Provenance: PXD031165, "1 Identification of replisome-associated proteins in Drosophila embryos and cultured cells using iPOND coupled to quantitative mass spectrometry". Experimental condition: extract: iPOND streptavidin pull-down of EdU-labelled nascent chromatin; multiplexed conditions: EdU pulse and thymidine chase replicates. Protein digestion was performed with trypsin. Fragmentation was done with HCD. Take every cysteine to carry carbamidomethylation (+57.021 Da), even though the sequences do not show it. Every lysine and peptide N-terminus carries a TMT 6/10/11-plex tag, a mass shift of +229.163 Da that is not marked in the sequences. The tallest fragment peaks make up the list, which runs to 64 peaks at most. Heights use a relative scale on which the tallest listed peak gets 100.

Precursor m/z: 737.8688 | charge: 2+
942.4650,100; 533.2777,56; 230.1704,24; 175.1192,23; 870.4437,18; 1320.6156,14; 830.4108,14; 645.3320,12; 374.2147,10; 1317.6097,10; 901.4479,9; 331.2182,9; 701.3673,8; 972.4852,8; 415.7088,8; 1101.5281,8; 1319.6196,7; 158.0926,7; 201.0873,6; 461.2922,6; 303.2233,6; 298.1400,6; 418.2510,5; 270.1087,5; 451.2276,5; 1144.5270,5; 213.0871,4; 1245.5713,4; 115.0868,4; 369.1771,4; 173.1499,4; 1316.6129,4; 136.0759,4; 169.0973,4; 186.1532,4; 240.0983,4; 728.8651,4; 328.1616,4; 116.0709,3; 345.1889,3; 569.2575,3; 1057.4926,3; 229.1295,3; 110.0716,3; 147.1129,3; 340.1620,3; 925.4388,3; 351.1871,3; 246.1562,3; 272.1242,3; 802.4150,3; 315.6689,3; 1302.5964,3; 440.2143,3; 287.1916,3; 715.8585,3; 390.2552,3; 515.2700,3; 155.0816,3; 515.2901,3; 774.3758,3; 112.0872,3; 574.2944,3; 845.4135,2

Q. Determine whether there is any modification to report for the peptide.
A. No modification to report.

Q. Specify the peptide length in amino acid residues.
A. Residue count: 12.

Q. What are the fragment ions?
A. 175.1192 -> y1 +R, 246.1562 -> y2 +A, 374.2147 -> y3 +Q, 574.2944 -> y5 +AE, 645.3320 -> y6 +A, 774.3758 -> y7 +E, 845.4135 -> y8 +A, 942.4650 -> y9 +P, 1057.4926 -> y10 +D, 1144.5270 -> y11 +S, 331.2182 -> b1 +T, 418.2510 -> b2 +S, 533.2777 -> b3 +D, 701.3673 -> b5 +PA, 830.4108 -> b6 +E, 901.4479 -> b7 +A, 972.4852 -> b8 +A, 1101.5281 -> b9 +E, 158.0926 -> y1-NH3, 229.1295 -> y2-NH3, 925.4388 -> y9-NH3, 515.2700 -> b3-H2O, 303.2233 -> a1, 390.2552 -> a2, 802.4150 -> a6, 728.8651 -> p-H2O++, 169.0973 -> PA internal, 201.0873 -> AE internal, 213.0871 -> DP internal, 272.1242 -> AEA internal, 298.1400 -> PAE internal, 369.1771 -> PAEA internal, 440.2143 -> PAEAA internal, 569.2575 -> PAEAAE internal, 112.0872 -> imm. R-NH3, 230.1704 -> tag ion

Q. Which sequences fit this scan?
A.
  TSDPAEAAEQAR (prob. 99%)

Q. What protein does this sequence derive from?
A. EG:BACR25B3.9 protein (Klp3A, Q9XZ29), residues 810 to 821.

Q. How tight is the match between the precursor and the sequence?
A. The mass error is -2.2 ppm, as the calculated m/z is 737.8704.

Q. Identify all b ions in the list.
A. b1, b2, b3, b5, b6, b7, b8 and b9.